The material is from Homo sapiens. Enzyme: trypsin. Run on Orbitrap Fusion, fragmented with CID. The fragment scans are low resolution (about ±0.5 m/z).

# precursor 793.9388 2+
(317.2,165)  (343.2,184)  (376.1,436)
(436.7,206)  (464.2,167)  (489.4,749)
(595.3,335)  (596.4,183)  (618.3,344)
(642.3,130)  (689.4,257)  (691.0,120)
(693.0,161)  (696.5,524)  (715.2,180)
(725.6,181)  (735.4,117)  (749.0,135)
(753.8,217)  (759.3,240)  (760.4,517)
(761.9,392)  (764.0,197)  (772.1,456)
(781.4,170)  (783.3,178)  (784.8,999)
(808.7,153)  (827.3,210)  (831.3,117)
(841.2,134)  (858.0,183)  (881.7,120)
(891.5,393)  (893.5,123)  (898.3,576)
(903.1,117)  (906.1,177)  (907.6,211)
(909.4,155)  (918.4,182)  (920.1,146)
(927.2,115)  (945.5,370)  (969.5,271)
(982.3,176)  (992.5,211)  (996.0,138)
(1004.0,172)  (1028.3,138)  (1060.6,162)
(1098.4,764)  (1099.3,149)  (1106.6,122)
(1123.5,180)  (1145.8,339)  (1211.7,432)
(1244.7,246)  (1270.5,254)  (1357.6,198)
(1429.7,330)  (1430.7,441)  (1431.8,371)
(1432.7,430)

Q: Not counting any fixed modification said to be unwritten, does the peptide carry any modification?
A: Yes, it has a TMT 6/10/11-plex tag on the N-terminus and a TMT 6/10/11-plex tag on K10.

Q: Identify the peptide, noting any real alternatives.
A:
1) (tmt)-SFMTMAAEIK(tmt)	near certain, 99%

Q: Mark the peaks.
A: b(1) = 317.2 | y(1) = 376.1 | b(2) = 464.2 | y(2) = 489.4 | b(3) = 595.3 | y(3) = 618.3 | y(4) = 689.4 | b(4) = 696.5 | y(5) = 760.4 | p-H2O++ = 784.8 | b(5) = 827.3 | y(6) = 891.5 | b(6) = 898.3 | b(7) = 969.5 | y(7) = 992.5 | b(8) = 1098.4 | b(8) M+1 = 1099.3 | y(8)-NH3 = 1106.6 | y(8) = 1123.5 | b(9) = 1211.7 | y(9) = 1270.5

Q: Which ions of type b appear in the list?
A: b1, b2, b3, b4, b5, b6, b7, b8 and b9.